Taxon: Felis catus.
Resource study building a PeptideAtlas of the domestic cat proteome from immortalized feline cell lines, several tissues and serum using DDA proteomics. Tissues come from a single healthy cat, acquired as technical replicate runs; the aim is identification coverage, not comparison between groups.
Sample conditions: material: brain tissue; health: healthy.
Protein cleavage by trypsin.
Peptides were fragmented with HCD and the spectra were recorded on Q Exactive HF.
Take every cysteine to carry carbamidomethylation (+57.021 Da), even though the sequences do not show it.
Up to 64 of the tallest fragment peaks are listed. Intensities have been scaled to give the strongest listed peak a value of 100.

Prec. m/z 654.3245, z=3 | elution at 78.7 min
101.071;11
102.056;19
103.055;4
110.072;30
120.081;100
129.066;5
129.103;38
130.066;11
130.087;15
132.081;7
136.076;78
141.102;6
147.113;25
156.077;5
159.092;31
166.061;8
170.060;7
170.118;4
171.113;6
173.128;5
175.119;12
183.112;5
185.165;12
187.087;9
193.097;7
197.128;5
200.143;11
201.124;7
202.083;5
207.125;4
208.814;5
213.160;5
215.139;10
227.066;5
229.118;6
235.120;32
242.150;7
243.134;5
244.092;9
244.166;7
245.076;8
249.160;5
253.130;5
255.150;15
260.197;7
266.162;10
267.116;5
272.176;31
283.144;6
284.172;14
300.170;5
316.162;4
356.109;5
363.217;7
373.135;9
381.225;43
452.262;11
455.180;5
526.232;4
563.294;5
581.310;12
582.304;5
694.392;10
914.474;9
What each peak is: y1 = 147.113, y2 = 284.172, y3 = 381.225, y4 = 452.262, y5 = 581.310, y6 = 694.392, y8 = 914.474, b2 = 300.170, y1-H2O = 129.103, y1-NH3 = 130.087, y2-H2O = 266.162, y3-H2O = 363.217, y5-H2O = 563.294, b4-NH3 = 526.232, a2 = 272.176, int(EV-CO) = 201.124, int(PH-CO) = 207.125, int(IE-CO) = 215.139, int(DE-H2O) = 227.066, int(EV) = 229.118, int(PH) = 235.120, int(IQ) = 242.150, int(IE) = 243.134, int(QD) = 244.092, int(DE) = 245.076, int(QDE) = 373.135, imm Q = 101.071, imm E = 102.056, imm H = 110.072, imm F = 120.081, imm Y = 136.076, imm W = 159.092
Rank 1: WIQDEVEFGYIEAPHK
Estimated confidence: 99%
Alternative assignments: -
Modifications: none
Chemical formula: C92H129N21O27
Error: +7.6 ppm
Cleavages seen: 8 of 15
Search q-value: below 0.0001
Precursor neutral mass: 1959.952 Da
Order taken from the database: W1-I2, Q3-F8, G9-Y10